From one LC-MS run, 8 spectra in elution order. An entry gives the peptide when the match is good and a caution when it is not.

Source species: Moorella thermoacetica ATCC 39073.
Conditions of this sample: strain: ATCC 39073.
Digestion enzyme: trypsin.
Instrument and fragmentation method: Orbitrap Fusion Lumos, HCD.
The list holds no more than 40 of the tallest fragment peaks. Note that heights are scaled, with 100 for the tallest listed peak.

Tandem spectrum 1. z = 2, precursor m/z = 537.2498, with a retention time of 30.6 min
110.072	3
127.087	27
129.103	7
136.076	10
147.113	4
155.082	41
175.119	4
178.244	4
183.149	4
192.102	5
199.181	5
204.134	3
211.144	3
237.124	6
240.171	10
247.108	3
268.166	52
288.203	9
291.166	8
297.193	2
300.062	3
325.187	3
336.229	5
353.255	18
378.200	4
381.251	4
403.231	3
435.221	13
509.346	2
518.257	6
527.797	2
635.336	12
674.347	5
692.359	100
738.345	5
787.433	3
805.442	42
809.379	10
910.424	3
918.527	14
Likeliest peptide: YTAGYN[+0.9840]DIR [very likely]
Modified residues: deamidation on N6
Precursor error: +2.3 ppm
Matched intensity: 13%
Peaks accounted for:
ion	m/z
imm(Y)	136.076
y_1	175.119
a_2	237.124
b_2-H2O	247.108
y_2	288.203
y_3	403.231
y_4	518.257
y_6	738.345
y_7	809.379
y_8	910.424

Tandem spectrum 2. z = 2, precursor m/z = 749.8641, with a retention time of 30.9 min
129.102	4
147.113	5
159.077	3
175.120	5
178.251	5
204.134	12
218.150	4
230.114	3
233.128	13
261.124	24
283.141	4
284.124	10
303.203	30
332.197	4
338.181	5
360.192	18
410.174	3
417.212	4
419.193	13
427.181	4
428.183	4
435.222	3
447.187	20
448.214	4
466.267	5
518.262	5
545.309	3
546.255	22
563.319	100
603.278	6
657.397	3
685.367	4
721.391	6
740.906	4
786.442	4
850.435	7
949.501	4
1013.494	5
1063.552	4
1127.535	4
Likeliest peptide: AATGANYEAM[+15.9949]TALAK [very likely]
Modified residues: oxidation on M10
Precursor error: +0.2 ppm
Matched intensity: 13%
Peaks accounted for:
ion	m/z
y_1-H2O	129.102
y_1	147.113
y_2	218.150
b_4-H2O	283.141
y_8-NH3++	417.212
y_7-CH4SO	657.397
y_7	721.391
y_8	850.435
y_9-CH4SO	949.501
y_9	1013.494
y_10	1127.535

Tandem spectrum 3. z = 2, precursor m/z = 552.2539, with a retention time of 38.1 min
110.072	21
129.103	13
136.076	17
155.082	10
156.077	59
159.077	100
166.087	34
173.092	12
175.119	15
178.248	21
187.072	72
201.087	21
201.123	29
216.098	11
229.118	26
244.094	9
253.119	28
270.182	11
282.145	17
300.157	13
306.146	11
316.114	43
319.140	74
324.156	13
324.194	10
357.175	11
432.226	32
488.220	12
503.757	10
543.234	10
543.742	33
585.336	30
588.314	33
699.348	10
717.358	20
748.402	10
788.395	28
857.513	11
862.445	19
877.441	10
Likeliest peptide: DAEAEGVIYH [near certain]
Modified residues: none
Precursor error: +0.1 ppm
Matched intensity: 62%
Peaks accounted for:
ion	m/z
imm(H)	110.072
imm(Y)	136.076
y_1	156.077
a_2	159.077
int AE-CO	173.092
b_2	187.072
int AE	201.087
int GVI	270.182
b_3	316.114
y_2	319.140
int AEGV	357.175
y_3	432.226
p-NH3++	543.742
y_5	588.314
y_6-H2O	699.348
y_6	717.358
y_7	788.395

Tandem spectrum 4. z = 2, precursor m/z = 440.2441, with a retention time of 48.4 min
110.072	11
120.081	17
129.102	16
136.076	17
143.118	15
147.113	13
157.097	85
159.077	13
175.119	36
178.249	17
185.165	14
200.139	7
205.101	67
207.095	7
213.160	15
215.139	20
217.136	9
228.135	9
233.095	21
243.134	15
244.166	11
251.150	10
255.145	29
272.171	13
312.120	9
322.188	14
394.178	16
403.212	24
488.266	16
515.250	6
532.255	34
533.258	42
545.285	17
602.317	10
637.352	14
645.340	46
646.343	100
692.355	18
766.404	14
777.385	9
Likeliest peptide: IEFTIEK [toss-up]
Peaks accounted for:
ion	m/z
imm(F)	120.081
y_1-H2O	129.102
y_1	147.113
a_2	215.139
b_2	243.134
y_5	637.352
y_6	766.404

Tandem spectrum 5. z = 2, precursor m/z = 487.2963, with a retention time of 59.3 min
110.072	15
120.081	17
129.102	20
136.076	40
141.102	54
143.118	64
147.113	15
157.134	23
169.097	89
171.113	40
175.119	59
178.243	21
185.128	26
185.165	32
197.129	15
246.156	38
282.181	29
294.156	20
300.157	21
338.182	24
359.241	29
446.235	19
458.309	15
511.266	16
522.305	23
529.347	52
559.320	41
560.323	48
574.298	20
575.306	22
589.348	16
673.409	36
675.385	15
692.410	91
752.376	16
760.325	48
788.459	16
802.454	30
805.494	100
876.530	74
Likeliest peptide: PALYAAVLR [near certain]
Modified residues: none
Precursor error: +2.5 ppm
Matched intensity: 56%
Peaks accounted for:
ion	m/z
imm(Y)	136.076
a_2	141.102
int AV-CO	143.118
int AL-CO	157.134
b_2	169.097
int AV	171.113
y_1	175.119
int AL	185.128
b_3	282.181
y_4	458.309
y_5	529.347
y_6-NH3	675.385
y_6	692.410
y_7	805.494
y_8	876.530

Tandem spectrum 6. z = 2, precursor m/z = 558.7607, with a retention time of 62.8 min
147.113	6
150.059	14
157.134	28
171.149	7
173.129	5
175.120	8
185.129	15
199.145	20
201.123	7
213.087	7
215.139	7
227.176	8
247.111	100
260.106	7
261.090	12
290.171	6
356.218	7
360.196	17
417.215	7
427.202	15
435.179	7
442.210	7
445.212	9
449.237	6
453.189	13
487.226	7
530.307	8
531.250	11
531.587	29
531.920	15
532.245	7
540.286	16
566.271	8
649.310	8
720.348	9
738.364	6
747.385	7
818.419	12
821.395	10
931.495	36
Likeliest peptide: EWHLTATQM [near certain]
Modified residues: none
Precursor error: -0.1 ppm
Matched intensity: 17%
Peaks accounted for:
ion	m/z
y_1	150.059
y_2-H2O	260.106
y_2-NH3	261.090
b_3-H2O	435.179
b_3	453.189
b_4	566.271
b_5-H2O	649.310
b_6-H2O	720.348
b_6	738.364
b_7-H2O	821.395

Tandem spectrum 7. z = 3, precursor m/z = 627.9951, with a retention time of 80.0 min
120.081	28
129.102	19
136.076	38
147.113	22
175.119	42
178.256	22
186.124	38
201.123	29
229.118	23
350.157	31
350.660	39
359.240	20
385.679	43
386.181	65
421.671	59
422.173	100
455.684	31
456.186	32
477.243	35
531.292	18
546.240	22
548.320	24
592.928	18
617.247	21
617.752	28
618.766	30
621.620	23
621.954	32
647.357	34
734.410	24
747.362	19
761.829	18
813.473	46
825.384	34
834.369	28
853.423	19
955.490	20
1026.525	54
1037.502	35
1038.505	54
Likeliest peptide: KMEATTLAPILDDTFSK picked at isotope +1 [long shot]; or GFGKRTSLEEYRPQGR picked at isotope +1 [long shot]
Different peptides fit this precursor.
Peaks accounted for, taking the likeliest candidate:
ion	m/z
imm(F)	120.081
y_1-H2O	129.102
y_1	147.113
y_7	825.384

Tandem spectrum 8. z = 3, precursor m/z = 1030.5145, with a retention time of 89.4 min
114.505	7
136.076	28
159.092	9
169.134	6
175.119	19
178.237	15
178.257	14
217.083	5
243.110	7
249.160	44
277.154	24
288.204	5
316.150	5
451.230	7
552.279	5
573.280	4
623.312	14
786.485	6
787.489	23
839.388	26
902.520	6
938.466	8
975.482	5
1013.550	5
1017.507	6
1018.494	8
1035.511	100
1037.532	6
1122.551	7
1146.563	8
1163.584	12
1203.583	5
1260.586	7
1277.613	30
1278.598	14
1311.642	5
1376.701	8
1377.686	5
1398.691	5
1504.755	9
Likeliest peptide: YIVDTPAVHDSISWGAVNQPVSEATFER picked at isotope +1 [very likely]
Modified residues: none
Matched intensity: 73%
Peaks accounted for:
ion	m/z
imm(Y)	136.076
imm(W)	159.092
y_1	175.119
int DT	217.083
int NQ	243.110
a_2	249.160
b_2	277.154
int VDT	316.150
y_3	451.230
y_4	552.279
y_10-H2O++	573.280
y_5	623.312
y_7	839.388
y_8	938.466
y_9-H2O	1017.507
y_9-NH3	1018.494
y_9	1035.511
y_10	1163.584
y_11-NH3	1260.586
y_11	1277.613
b_12	1311.642
b_13	1398.691
y_14	1504.755